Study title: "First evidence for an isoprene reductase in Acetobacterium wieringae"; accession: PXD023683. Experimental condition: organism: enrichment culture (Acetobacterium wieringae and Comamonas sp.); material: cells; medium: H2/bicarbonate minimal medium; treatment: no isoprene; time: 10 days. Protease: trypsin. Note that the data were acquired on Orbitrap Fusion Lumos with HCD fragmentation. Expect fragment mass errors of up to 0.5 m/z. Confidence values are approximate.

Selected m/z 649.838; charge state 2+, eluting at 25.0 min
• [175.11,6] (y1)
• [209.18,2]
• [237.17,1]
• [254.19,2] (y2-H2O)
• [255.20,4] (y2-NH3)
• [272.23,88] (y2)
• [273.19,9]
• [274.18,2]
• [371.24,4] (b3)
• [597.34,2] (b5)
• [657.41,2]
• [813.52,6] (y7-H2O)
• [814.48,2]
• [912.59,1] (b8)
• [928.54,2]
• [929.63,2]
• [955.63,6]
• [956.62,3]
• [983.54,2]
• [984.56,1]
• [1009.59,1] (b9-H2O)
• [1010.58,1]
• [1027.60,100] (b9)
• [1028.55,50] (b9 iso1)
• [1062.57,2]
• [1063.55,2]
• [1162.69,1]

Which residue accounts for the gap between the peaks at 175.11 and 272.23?
The separation is 97.12, consistent with proline (P) at residue mass 97.05.

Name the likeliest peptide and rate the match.
VDRPETTLDPR (very high)